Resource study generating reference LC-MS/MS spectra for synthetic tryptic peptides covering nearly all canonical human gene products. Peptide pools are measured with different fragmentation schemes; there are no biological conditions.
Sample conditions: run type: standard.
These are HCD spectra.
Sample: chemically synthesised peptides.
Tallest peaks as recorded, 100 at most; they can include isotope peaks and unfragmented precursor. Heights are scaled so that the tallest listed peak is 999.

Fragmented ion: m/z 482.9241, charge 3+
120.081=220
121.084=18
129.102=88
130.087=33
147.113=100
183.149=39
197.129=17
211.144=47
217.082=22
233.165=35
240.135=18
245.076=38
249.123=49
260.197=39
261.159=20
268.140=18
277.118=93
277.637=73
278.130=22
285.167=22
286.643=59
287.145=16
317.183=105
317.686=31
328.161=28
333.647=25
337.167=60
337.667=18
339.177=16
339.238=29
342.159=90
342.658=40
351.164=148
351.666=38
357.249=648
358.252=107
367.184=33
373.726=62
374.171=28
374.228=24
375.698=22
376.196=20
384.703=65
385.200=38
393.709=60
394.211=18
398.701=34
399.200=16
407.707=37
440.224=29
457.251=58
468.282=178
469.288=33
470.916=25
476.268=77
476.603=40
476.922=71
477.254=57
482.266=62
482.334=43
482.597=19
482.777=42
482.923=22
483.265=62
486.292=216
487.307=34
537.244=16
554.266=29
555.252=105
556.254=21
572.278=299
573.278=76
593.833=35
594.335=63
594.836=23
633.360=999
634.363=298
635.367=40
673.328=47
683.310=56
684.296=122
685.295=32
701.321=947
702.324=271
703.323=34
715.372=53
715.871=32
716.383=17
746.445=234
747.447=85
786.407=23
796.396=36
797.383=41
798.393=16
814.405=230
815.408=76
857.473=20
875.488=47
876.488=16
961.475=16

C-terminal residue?
Residue: lysine (K).

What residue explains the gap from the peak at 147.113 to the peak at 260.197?
The match is leucine or isoleucine (L/I): gap 113.084, residue mass 113.084.

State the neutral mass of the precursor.
Take the m/z, subtract 1.00728, multiply what remains by 3, and you get 1445.750 Da.

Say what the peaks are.
120.081 Imm-F, 121.084 Imm-F M+1, 129.102 y1-H2O, 130.087 y1-NH3, 147.113 y1, 183.149 int PL-CO, 211.144 int PL, 217.082 int TD, 233.165 int LF-CO, 245.076 int DE, 249.123 int FE-CO, 260.197 y2, 261.159 int LF, 268.140 b2-NH3, 277.118 int FE, 277.637 b5-H2O 2+, 278.130 b5-NH3 2+, 285.167 b2, 286.643 b5 2+, 287.145 b5 2+ M+1, 317.183 y5 2+, 317.686 y5 2+ M+1, 339.177 b3-NH3, 339.238 y3-H2O, 342.159 b6-H2O 2+, 342.658 b6-H2O 2+ M+1, 351.164 b6 2+, 351.666 b6 2+ M+1, 357.249 y3, 358.252 y3 M+1, 373.726 y6 2+, 374.171 int FEP, 374.228 y6 2+ M+1, 398.701 b7-H2O 2+, 399.200 b7-H2O 2+ M+1, 407.707 b7 2+, 440.224 b4-NH3, 457.251 b4, 468.282 y4-H2O, 469.288 y4-H2O M+1, 476.922 p-H2O 3+, 477.254 p-H2O 3+ M+1, 482.923 p 3+, 486.292 y4, 537.244 b9-NH3 2+, 554.266 b5-H2O, 555.252 b5-NH3, 556.254 b5-NH3 M+1, 572.278 b5, 573.278 b5 M+1, 633.360 y5, 634.363 y5 M+1, 635.367 y5 M+2, 673.328 a6, 683.310 b6-H2O, 684.296 b6-NH3, 685.295 b6-NH3 M+1, 701.321 b6, 702.324 b6 M+1, 703.323 b6 M+2, 746.445 y6, 747.447 y6 M+1, 786.407 a7, 796.396 b7-H2O, 797.383 b7-NH3, 798.393 b7-NH3 M+1, 814.405 b7, 815.408 b7 M+1, 857.473 y7-H2O, 875.488 y7, 876.488 y7 M+1, 961.475 b8

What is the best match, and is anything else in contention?
QRATDELFEPLK (confidence 99%)

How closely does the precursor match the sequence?
The expected m/z is 482.9244, making the error -0.7 ppm.

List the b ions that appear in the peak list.
b2, b4, b5, b6, b7 and b8.

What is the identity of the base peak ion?
m/z 633.360 corresponds to y5, i.e. the last 5 residues (FEPLK), charge 1+.